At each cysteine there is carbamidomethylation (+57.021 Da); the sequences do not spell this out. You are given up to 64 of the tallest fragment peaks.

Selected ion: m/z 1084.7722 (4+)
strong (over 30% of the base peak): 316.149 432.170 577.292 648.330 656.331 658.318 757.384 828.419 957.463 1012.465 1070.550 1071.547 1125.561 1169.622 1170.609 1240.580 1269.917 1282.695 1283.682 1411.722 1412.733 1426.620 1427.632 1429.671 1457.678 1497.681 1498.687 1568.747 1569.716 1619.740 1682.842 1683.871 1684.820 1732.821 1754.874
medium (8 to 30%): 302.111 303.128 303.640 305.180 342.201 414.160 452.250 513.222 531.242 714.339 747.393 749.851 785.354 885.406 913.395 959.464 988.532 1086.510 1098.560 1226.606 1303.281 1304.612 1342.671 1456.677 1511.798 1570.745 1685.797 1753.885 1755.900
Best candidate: SQSEVLDATNSVFTHLMDETVGEILYDDTHQLVAGSSAQK (90%)
Modifications: none
Formula: C185H291N49O69S
Calculated monoisotopic mass: 4335.0489 Da
Explained intensity: 21%
Protein's organism: Streptococcus mutans
Precursor neutral mass: 4335.060 Da
Order taken from the database: S1-S3, L6-I24, D27-H30, Q31-L32, G35-K40
Peaks accounted for:
577.292  y6
648.330  y7
747.393  y8
988.532  y10
1456.677  y14
1619.740  y15
1732.821  y16
303.128  b3
432.170  b4
531.242  b5
316.149  y7-NH3^2
414.160  b4-H2O
513.222  b5-H2O
1457.678  y14+i
Probable co-eluting peptide: VSAERDPEQIDWAADGVEIVLEATGFFASK, 3+, precursor 1084.20. Ions: y3 305.180, y4 452.250, y6 656.331, y7 757.384, y8 828.419, y9 957.463, b9 1012.465, y10 1070.550, y12 1282.695, b13 1497.681, y16 1682.842, y17 1753.885

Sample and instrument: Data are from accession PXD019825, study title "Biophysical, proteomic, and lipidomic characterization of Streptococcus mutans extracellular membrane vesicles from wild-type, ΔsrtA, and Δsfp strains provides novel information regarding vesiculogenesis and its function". Organism: Streptococcus mutans serotype C. Proteolysis: trypsin. Spectra from Q Exactive HF.